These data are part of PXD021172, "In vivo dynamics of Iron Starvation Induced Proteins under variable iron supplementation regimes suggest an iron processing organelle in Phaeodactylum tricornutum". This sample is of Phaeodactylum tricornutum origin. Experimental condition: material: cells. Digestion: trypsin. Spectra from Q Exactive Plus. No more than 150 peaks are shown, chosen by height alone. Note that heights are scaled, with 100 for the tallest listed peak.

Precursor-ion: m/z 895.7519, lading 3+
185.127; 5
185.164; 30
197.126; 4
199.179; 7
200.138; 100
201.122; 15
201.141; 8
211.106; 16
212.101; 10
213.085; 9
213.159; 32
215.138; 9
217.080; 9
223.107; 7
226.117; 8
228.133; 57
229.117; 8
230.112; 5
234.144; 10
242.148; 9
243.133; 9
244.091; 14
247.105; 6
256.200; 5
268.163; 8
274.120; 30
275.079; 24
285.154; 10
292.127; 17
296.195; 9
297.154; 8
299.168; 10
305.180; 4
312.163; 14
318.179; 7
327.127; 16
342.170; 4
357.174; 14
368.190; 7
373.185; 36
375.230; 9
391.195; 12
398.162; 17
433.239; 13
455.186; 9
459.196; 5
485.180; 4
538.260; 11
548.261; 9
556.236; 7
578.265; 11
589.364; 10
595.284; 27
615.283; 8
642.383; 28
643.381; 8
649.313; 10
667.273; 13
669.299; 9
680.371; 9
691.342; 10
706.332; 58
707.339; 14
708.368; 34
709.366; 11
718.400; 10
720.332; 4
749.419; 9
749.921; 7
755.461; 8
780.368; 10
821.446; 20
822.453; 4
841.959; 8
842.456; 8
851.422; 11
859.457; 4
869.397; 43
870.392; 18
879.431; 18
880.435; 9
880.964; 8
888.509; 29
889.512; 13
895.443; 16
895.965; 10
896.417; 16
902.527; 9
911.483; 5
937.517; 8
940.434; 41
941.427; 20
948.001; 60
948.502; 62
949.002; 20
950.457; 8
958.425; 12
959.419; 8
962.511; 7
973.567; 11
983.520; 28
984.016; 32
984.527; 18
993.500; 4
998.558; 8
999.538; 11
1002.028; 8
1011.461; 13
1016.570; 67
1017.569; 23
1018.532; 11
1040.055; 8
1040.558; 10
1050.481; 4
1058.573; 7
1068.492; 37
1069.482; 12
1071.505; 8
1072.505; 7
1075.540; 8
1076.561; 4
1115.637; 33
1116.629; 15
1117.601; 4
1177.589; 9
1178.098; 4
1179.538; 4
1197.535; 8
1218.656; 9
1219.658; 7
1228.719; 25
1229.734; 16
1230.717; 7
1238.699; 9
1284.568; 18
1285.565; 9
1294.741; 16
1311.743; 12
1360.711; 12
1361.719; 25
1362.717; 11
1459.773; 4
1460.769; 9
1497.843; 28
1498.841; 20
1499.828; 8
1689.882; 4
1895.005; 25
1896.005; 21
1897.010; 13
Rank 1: [+57.0215]-FSVFGLIGDGTSYSEGAAYGTDQASK 0.70; else anything else 0.30
Measured neutral mass: 2684.234 Da
Fragment assignments: 234.144 y2, 274.120 b2-18, 292.127 b2, 305.180 y3, 318.179 int FGL, 373.185 b3-18, 391.195 b3, 433.239 y4, 538.260 b4, 548.261 y5, 595.284 b5, 649.313 y6, 680.371 a6, 706.332 y7, 707.339 y7 iso1, 708.368 b6, 709.366 b6 iso1, 821.446 b7, 822.453 b7 iso1, 869.397 y8, 940.434 y9, 993.500 b9, 1011.461 y10, 1050.481 y11-18, 1068.492 y11, 1179.538 y12-18, 1197.535 y12, 1284.568 y13, 1285.565 y13 iso1